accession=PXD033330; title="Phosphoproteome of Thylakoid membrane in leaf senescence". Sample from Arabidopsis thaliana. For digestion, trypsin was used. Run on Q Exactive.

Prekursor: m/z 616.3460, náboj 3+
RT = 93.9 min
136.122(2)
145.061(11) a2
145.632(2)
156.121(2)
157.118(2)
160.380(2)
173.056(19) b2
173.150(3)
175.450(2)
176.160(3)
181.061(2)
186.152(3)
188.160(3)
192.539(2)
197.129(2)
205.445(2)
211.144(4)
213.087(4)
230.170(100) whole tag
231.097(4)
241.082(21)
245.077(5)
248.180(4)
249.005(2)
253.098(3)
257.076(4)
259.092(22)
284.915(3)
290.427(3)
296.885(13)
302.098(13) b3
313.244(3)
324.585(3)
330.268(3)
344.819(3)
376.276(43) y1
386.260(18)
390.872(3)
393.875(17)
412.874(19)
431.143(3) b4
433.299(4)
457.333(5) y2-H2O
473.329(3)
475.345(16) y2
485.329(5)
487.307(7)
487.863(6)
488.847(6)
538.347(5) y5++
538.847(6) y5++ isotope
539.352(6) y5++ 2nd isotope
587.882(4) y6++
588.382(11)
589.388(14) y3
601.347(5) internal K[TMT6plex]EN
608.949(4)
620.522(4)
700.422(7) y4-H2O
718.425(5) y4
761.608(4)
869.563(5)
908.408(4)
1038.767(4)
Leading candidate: GDEEELVK[TMT6plex]ENVK[TMT6plex] (0.99)
PTMs: a TMT 6/10/11-plex tag on K8 and a TMT 6/10/11-plex tag on K12
Molecular formula: C74[13C]8H137N17[15N]2O28
Calculated mass: 1846.0090 Da
Explained intensity: 50%
Backbone bonds with an ion: 9 of 11
Source protein: Oxygen-evolving enhancer protein 1-1, chloroplastic (PSBO1, P23321)
Order taken from the database: G1-D2, E5-L6